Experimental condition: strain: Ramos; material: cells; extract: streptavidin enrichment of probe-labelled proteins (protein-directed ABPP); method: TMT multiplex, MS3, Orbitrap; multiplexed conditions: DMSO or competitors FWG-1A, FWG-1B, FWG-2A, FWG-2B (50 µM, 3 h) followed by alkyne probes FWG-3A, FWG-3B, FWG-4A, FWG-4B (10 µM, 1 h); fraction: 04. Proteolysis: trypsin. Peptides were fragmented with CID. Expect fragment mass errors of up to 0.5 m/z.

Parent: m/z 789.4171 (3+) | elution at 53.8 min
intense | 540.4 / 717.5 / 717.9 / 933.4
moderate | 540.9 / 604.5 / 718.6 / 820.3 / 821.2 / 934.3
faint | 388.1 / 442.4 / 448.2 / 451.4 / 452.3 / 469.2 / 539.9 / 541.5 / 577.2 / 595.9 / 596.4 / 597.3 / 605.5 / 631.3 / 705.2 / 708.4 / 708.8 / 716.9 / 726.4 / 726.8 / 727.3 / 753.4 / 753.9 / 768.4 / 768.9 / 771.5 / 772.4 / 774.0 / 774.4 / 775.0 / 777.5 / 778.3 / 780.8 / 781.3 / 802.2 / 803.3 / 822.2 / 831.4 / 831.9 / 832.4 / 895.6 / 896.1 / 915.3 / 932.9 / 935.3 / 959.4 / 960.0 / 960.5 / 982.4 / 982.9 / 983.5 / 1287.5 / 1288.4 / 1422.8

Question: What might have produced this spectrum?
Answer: [+42.0106]-M[+15.9949]EEEQDLPEQPVK[+304.2071]K[+304.2071]
Probability correct: 0.99

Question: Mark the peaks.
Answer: y1 (451.4), y2²⁺ (442.4), y4²⁺ (540.4), y5²⁺ (604.5), y7²⁺ (717.5), y8²⁺ (774.0), y9²⁺ (831.4), y10²⁺ (895.6), y11²⁺ (960.5), b4 (577.2), b5 (705.2), b6 (820.3), b7 (933.4), b10 (1287.5), b6-H2O (802.2), b7-H2O (915.3), y1 isotope (452.3), b6 isotope (821.2), b7 isotope (934.3), b10 isotope (1288.4)

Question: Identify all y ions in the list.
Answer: y1, y2, y4, y5, y7, y8, y9, y10 and y11.

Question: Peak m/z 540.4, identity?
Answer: m/z 540.4, ion y4²⁺, the last 4 residues (PVKK), charge 2+.

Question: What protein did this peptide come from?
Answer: Protein phosphatase EYA3 (EYA3, Q99504), residues 1 to 14.

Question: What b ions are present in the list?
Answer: b4, b5, b6, b7 and b10.